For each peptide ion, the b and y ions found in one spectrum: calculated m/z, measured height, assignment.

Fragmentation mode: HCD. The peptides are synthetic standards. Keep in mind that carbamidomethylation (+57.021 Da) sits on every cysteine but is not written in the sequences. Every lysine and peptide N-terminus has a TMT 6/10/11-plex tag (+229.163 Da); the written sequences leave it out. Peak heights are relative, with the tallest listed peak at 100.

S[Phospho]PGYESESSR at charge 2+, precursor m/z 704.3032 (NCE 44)
m_z=175.119 | rel_int=80.0 | annotation=y1
m_z=262.151 | rel_int=15.0 | annotation=y2
m_z=349.183 | rel_int=67.0 | annotation=y3
m_z=397.169 | rel_int=43.0 | annotation=b1
m_z=429.185 | rel_int=8.0 | annotation=y7^2+
m_z=478.226 | rel_int=7.0 | annotation=y4
m_z=551.243 | rel_int=12.0 | annotation=b3
m_z=565.258 | rel_int=61.0 | annotation=y5
m_z=694.300 | rel_int=17.0 | annotation=y6
m_z=857.364 | rel_int=16.0 | annotation=y7
m_z=914.385 | rel_int=37.0 | annotation=y8
m_z=1011.438 | rel_int=100.0 | annotation=y9

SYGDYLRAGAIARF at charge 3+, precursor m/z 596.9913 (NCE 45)
m_z=166.086 | rel_int=15.0 | annotation=y1
m_z=317.202 | rel_int=17.0 | annotation=b1
m_z=322.187 | rel_int=5.0 | annotation=y2
m_z=393.224 | rel_int=7.0 | annotation=y3
m_z=480.266 | rel_int=8.0 | annotation=b2
m_z=506.309 | rel_int=4.0 | annotation=y4
m_z=537.287 | rel_int=13.0 | annotation=b3
m_z=542.785 | rel_int=3.0 | annotation=b7^2+
m_z=569.330 | rel_int=15.0 | annotation=y10^2+
m_z=606.814 | rel_int=10.0 | annotation=b9^2+
m_z=634.367 | rel_int=16.0 | annotation=y6
m_z=642.333 | rel_int=19.0 | annotation=b10^2+
m_z=652.314 | rel_int=100.0 | annotation=b4
m_z=698.875 | rel_int=7.0 | annotation=b11^2+
m_z=705.404 | rel_int=21.0 | annotation=y7
m_z=815.377 | rel_int=22.0 | annotation=b5
m_z=928.461 | rel_int=4.0 | annotation=b6
m_z=1283.658 | rel_int=3.0 | annotation=b10

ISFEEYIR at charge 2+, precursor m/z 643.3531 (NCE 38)
m_z=175.119 | rel_int=78.0 | annotation=y1
m_z=288.203 | rel_int=7.0 | annotation=y2
m_z=343.254 | rel_int=90.0 | annotation=b1
m_z=430.286 | rel_int=15.0 | annotation=b2
m_z=451.266 | rel_int=32.0 | annotation=y3
m_z=577.355 | rel_int=15.0 | annotation=b3
m_z=580.309 | rel_int=31.0 | annotation=y4
m_z=706.397 | rel_int=43.0 | annotation=b4
m_z=709.352 | rel_int=5.0 | annotation=y5
m_z=835.440 | rel_int=100.0 | annotation=b5
m_z=856.420 | rel_int=13.0 | annotation=y6
m_z=943.452 | rel_int=61.0 | annotation=y7
m_z=998.503 | rel_int=47.0 | annotation=b6
m_z=1111.587 | rel_int=11.0 | annotation=b7